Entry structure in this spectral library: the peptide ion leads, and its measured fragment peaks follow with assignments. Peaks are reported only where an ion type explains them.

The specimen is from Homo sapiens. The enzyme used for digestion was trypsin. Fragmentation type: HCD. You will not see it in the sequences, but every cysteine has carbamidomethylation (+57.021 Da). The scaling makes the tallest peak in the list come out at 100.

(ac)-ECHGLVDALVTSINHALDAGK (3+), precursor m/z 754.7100
204.134[42.3] y2
275.171[58.2] y3
390.198[50.7] y4
574.316[13.5] y6
711.375[30.0] y7
825.410[32.2] y8
853.354[34.2] b7
906.376[12.2] b8-H2O
924.387[84.2] b8
1009.472[29.8] a9
1019.459[11.9] b9-H2O
1025.533[36.7] y10
1037.470[54.8] b9
1108.545[28.9] a10
1118.537[23.8] b10-H2O
1126.579[100.0] y11
1136.542[11.9] b10
1225.644[23.3] y12
Match confidence: 0.99

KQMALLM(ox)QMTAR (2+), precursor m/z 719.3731
175.120[20.9] y1
239.151[24.2] b2-H2O
240.135[35.0] b2-NH3
246.156[6.9] y2
257.161[19.1] b2
331.145[5.5] internal QMA
347.205[6.9] y3
371.175[5.6] b3-NH3
388.204[19.0] b3
459.239[9.0] b4
478.246[15.6] y4
572.325[22.4] b5
606.301[20.4] y5
646.322[19.4] y11-H2O(2+)
655.336[12.0] y11(2+)
685.407[5.4] b6
687.375[100.0] p-CH4SO(2+)
689.342[26.6] y6-CH4SO
710.368[5.1] p-H2O(2+)
710.863[21.9] p-NH3(2+)
753.335[30.4] y6
802.423[32.6] y7-CH4SO
866.430[42.7] y7
915.511[23.2] y8-CH4SO
979.510[27.7] y8
986.546[40.9] y9-CH4SO
1050.551[46.2] y9
1117.592[70.2] y10-CH4SO
1181.587[82.0] y10
1245.645[23.5] y11-CH4SO
1246.649[25.4] y11-CH4SO M+1
1309.640[21.7] y11
Match confidence: 0.98